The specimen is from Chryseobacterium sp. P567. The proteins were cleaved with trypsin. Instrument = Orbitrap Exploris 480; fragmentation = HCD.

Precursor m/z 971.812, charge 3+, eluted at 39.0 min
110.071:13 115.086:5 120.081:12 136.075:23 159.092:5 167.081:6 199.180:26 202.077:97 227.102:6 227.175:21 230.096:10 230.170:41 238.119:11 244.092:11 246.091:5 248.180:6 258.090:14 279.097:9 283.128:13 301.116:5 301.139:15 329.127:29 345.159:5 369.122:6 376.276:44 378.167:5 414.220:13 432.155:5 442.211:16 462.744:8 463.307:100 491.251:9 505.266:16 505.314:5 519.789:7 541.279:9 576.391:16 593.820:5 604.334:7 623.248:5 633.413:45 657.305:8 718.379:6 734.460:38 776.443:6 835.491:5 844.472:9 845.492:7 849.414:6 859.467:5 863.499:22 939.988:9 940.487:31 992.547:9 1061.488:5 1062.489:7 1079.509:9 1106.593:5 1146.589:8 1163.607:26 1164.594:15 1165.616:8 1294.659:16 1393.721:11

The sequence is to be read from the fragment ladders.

Charge 3+ and m/z 971.812 put the neutral mass of the precursor at 2912.414 Da.

From a start of water plus a proton (19.018), the y ions read from the C-terminal end:
y1 376.276: +357.258 = K(+229.16)
y2 463.307: +87.031 = S
y3 576.391: +113.084 = L/I
y4 633.413: +57.022 = G
y5 734.460: +101.047 = T
y6 863.499: +129.039 = E
y7 992.547: +129.048 = E
y8 1106.593: +114.046 = N
y9 1163.607: +57.014 = G
y10 1294.659: +131.052 = M
y11 1393.721: +99.062 = V
What is left from the last y ion to MH+: 1519.70 = an open gap

b ladder as read from the N-terminus, with a proton (1.007) as the base:
b2 227.175: +226.168 = perhaps L/I + L/I
b4 505.266: +278.091 = tentatively D + Y, or F + M, or M + M(+15.99), order unknown
b5 604.334: +99.068 = V
b6 718.379: +114.045 = N
b7 849.414: +131.035 = M
b9 1079.509: +230.095 = tentatively E + T, or M + V, order unknown

Across the two ladders, b 1079.509 to the complement of y 1393.721: 441.20 = an open gap

What the steps support is (226.168 Da)(278.091 Da)VNM(230.095 Da)(441.20 Da)VMGNEETGLSK[+229.1629]; they leave the rest open. L is written for L/I.

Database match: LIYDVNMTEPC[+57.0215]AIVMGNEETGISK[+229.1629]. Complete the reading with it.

Gap 226.168 -> LI (226.168)
Gap 278.091 -> YD (278.090)
Gap 230.095 -> TE (230.090)
Gap 441.20 -> PC[+57.0215]AI (441.205)
The peptide's calculated mass is 2912.417 Da.

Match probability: 99%
Ions assigned: {"imm Y": 136.08, "a2": 199.18, "int EP": 227.10, "b2": 227.18, "int PC[+57.0215]-CO": 230.10, "cleaved tag": 230.17, "int NE": 244.09, "int NM": 246.09, "int PC[+57.0215]": 258.09, "int YD": 279.10, "int GNE": 301.12, "int PC[+57.0215]A": 329.13, "int VNM": 345.16, "y1": 376.28, "int YDV": 378.17, "int MGNE": 432.16, "int PC[+57.0215]AI": 442.21, "y2": 463.31, "int IYDV": 491.25, "b4": 505.27, "int PC[+57.0215]AIV": 541.28, "y3": 576.39, "b5": 604.33, "y4": 633.41, "b6": 718.38, "y5": 734.46, "y6-H2O": 845.49, "b7": 849.41, "y6": 863.50, "y7": 992.55, "b9-H2O": 1061.49, "b9-NH3": 1062.49, "b9": 1079.51, "y8": 1106.59, "y9-NH3": 1146.59, "y9": 1163.61, "y10": 1294.66, "y11": 1393.72}